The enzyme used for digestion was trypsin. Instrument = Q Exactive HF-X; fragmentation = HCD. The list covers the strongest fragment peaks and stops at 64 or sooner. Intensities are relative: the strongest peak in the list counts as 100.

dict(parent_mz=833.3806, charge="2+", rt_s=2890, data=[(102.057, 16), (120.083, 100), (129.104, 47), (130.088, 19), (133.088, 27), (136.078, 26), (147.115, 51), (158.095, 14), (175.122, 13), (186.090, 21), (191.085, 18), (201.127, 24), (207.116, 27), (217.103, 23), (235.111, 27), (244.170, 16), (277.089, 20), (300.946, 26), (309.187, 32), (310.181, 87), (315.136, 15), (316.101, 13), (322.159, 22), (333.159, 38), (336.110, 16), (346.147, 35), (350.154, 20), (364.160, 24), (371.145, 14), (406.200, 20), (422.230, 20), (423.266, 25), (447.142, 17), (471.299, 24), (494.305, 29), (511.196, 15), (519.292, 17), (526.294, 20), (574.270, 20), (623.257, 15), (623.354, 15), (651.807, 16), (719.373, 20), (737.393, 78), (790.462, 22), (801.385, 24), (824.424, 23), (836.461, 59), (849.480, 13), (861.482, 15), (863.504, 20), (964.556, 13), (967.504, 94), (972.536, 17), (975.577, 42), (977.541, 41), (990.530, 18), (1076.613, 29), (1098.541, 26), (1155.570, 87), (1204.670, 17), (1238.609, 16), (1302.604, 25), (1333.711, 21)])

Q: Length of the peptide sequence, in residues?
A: Length: 14 residues.

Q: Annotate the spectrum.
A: y1 147.115, y2 310.181, y3 423.266, y4 494.305, y5 623.354, y6 737.393, y7 836.461, y8 967.504, y9 1098.541, y10 1155.570, y11 1302.604, y11++ 651.807, b2 235.111, b3 364.160, b4 511.196, y1-H2O 129.104, y1-NH3 130.088, y11-CH4SO 1238.609, b2-H2O 217.103, b3-H2O 346.147, a2 207.116, prec-CH4SO++ 801.385, EM[+15.9949] internal 277.089, NEA internal 315.136, M[+15.9949]GM internal 336.110, imm. E 102.057, imm. F 120.083, imm. Y 136.078

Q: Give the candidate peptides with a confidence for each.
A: FSEM[+15.9949]GMMVNEAIYK
Match probability: 99%
Other possibilities: none
Probable co-eluting peptide: NAFEQVNSGLALSSTK/2 at m/z 833.44, with b2 186.090, b3 333.159, y4 422.230, y10 977.541, y11 1076.613, y12 1204.670, y13 1333.711